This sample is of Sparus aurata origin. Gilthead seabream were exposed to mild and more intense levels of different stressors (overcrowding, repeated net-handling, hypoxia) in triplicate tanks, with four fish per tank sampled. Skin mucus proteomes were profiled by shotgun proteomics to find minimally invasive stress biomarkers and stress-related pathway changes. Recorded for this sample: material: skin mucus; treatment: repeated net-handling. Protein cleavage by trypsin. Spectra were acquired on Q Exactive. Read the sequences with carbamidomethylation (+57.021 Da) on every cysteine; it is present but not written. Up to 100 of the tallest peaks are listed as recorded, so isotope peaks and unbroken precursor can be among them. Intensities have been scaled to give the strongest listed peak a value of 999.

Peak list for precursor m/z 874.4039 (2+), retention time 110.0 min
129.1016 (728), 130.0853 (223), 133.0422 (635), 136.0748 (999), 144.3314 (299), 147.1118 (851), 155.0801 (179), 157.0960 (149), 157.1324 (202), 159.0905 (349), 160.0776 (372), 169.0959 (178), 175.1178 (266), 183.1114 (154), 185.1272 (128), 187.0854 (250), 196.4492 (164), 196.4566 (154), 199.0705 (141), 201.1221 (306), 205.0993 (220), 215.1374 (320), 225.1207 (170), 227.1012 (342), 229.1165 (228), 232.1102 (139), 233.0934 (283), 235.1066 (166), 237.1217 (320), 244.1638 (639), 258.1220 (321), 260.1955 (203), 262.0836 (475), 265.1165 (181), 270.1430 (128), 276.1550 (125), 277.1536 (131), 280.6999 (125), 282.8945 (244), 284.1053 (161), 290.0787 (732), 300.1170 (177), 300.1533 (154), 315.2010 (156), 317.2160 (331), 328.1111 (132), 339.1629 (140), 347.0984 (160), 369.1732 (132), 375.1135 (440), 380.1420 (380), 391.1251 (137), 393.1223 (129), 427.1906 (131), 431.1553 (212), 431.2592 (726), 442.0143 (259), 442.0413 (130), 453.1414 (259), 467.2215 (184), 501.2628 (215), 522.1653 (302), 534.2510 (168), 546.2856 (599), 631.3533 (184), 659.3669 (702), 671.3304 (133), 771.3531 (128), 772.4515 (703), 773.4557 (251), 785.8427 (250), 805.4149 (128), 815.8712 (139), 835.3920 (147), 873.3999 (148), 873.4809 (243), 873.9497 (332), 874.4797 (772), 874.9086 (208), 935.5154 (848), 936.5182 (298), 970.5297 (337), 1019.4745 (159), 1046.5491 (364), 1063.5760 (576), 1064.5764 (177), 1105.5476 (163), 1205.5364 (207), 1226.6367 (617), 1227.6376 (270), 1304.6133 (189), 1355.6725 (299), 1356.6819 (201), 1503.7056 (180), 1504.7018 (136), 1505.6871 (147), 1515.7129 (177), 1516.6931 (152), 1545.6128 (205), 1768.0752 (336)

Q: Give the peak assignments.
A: 129.1016 (y1-H2O), 130.0853 (y1-NH3), 133.0422 (imm. C(cam)), 136.0748 (imm. Y), 147.1118 (y1), 205.0993 (a2), 233.0934 (b2), 260.1955 (y2), 317.2160 (y3), 375.1135 (b3-H2O), 391.1251 (int. TCE), 393.1223 (b3), 431.2592 (y4), 453.1414 (int. CEY), 522.1653 (b4), 546.2856 (y5), 659.3669 (y6), 772.4515 (y7), 773.4557 (y7 iso1), 935.5154 (y8), 936.5182 (y8 iso1), 1046.5491 (y9-NH3), 1063.5760 (y9), 1064.5764 (y9 iso1), 1226.6367 (y10), 1227.6376 (y10 iso1), 1355.6725 (y11), 1356.6819 (y11 iso1), 1515.7129 (y12)

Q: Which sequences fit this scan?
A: MTCEYQYLLDNGIK - confident, 99%

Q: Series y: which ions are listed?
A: y1, y2, y3, y4, y5, y6, y7, y8, y9, y10, y11 and y12.

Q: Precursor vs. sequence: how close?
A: The calculated m/z comes out at 874.4051, for an error of -1.4 ppm.